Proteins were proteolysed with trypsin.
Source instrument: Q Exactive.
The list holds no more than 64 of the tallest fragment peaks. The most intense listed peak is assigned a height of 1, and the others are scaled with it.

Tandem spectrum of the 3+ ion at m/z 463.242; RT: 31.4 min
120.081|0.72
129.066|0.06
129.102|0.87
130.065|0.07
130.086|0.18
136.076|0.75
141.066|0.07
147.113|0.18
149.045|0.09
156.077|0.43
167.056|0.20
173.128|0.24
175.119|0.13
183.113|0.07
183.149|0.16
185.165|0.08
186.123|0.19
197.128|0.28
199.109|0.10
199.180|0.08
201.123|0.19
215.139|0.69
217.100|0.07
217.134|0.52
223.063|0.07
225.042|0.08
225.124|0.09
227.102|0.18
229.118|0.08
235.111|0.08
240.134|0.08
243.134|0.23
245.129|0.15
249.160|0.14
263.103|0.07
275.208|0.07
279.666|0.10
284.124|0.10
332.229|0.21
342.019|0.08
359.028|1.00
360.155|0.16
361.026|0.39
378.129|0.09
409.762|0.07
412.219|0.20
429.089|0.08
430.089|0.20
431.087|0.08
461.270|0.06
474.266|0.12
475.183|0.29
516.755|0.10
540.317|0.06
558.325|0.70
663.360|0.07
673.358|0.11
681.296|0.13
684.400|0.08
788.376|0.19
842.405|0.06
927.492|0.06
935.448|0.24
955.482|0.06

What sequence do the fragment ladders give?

Precursor m/z 463.242 at 3+ works out to 1386.704 Da neutral mass.

y series, reading in from the C-terminus, initial value water plus a proton (19.018):
y1 147.113: +128.095 = K
y2 275.208: +128.095 = K
y3 332.229: +57.021 = G
y4 461.270: +129.041 = E
y5 558.325: +97.055 = P
y6 673.358: +115.033 = D
y7 788.376: +115.018 = D
y8 935.448: +147.072 = F
Spacing between the final y ion and MH+: 452.26 = an unresolved gap

Sequence with mass gaps: [452.26 Da]FDDPEGKK.

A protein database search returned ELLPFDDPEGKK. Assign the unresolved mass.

ELLP accounts for the 452.26 gap (calc. 452.263).
Total: 1386.703 Da calculated, 1386.704 Da from the precursor.

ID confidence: 99%
Assigned peaks: {"immonium F": 120.081, "y1-H2O+": 129.102, "y1-NH3+": 130.086, "y1+": 147.113, "a2+": 215.139, "b2-H2O+": 225.124, "b2+": 243.134, "y2+": 275.208, "y5++": 279.666, "int PEG": 284.124, "y3+": 332.229, "int PFD": 360.155, "int FDD": 378.129, "int PEGK": 412.219, "y4+": 461.270, "int PFDD": 475.183, "y9++": 516.755, "y5-H2O+": 540.317, "y5+": 558.325, "y6+": 673.358, "y7+": 788.376, "y8+": 935.448}